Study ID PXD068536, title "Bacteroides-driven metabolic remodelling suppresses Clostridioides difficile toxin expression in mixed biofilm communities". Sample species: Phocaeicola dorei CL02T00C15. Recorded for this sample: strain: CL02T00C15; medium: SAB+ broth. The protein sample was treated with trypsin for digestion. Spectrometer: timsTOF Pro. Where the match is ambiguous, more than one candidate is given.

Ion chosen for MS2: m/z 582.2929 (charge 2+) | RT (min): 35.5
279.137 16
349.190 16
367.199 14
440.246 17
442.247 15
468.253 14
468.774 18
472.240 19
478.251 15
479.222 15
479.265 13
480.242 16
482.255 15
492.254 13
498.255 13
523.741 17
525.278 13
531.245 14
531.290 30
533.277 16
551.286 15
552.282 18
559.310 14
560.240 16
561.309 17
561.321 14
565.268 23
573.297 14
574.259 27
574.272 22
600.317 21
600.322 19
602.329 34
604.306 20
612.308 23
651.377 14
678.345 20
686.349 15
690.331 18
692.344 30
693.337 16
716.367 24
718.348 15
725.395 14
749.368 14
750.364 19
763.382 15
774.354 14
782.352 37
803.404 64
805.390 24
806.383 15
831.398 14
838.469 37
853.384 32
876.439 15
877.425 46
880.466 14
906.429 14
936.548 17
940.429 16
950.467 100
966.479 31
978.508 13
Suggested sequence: NVFSNAGALDR (confidence 99%)
Mods: none
Calculated monoisotopic mass: 1162.5731 Da
Explained intensity: 22%
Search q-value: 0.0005
Neutral mass: 1162.571 Da
Order not shown by the fragments: A8-R11
Assigned peaks: {"531.290": "y5", "602.329": "y6", "716.367": "y7", "803.404": "y8", "950.467": "y9", "525.278": "y10(2+)", "690.331": "b7", "573.297": "p-H2O(2+)"}